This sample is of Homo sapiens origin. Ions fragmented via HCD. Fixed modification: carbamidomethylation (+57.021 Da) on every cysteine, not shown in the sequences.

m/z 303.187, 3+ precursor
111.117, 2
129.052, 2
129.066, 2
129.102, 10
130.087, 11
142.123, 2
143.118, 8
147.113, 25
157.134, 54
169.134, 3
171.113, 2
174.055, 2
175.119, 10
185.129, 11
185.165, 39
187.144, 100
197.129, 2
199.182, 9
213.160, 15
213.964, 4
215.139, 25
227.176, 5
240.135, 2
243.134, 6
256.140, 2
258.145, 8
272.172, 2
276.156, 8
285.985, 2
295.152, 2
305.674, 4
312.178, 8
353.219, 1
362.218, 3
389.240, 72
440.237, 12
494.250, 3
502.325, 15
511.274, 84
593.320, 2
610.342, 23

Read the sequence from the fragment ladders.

Precursor: m/z 303.187; charge: 3+; neutral mass: 906.539 Da.

y ladder (C-terminus first), start = water + proton (19.018):
y1 175.119: +156.101 = R
y2 312.178: +137.059 = H
y3 440.237: +128.059 = Q
y4 511.274: +71.037 = A
y5 610.342: +99.068 = V
End of the y ladder to MH+: 297.20 = an unresolved gap

That gives [gap 297.20]VAQHR; these steps do not settle the rest.

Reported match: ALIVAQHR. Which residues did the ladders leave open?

ALI accounts for the 297.20 gap (calc. 297.205).
Total: 906.540 Da calculated, 906.539 Da from the precursor.

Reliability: firm, 99%
Peak assignments: y1 at 175.119, y2 at 312.178, y3 at 440.237, y4 at 511.274, y4++ at 256.140, y5 at 610.342, y5++ at 305.674, y6++ at 362.218, b2 at 185.129, y2-NH3 at 295.152, y4-NH3 at 494.250, y5-NH3 at 593.320, a2 at 157.134